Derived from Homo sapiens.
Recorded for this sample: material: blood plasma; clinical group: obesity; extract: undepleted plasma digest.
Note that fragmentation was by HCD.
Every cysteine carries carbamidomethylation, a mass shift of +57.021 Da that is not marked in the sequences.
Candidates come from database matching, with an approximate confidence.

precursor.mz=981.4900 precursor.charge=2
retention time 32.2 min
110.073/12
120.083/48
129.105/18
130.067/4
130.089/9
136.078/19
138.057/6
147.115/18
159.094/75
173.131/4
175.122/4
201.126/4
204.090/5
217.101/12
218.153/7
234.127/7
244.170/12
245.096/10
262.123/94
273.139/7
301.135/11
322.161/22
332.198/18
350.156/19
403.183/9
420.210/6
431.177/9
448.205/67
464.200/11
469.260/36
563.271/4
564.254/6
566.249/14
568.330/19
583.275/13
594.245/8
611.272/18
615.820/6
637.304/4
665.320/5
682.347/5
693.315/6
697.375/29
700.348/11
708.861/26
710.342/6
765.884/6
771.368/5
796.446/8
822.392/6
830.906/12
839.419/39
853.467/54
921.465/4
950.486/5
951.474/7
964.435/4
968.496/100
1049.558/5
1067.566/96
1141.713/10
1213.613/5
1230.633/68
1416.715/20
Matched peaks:
y1 147.115
y2 218.153
y3 332.198
y4 469.260
y5 568.330
y6 697.375
y7 796.446
y8 853.467
y9 968.496
y10 1067.566
y11 1230.633
y11^2 615.820
y12 1416.715
y12^2 708.861
y1-H2O 129.105
y1-NH3 130.089
y2-NH3 201.126
y9-H2O 950.486
y9-NH3 951.474
y10-H2O 1049.558
y11-NH3 1213.613
y12-NH3^2 700.348
internal WY-CO 322.161
internal WY 350.156
internal WYVD 564.254
imm(H) 110.073
imm(F) 120.083
imm(Y) 136.078
imm(W) 159.094
Possible peptides:
- [+43.0058]-VQFKWYVDGVEVHNAK - firm
PTMs: carbamylation on the N-terminus; Molecular formula: C91H132N24O25; Monoisotopic mass: 1960.9795 Da; Error: -7.2 ppm; From protein: Immunoglobulin heavy constant gamma 3 (IGHG3, P01860); Species: Homo sapiens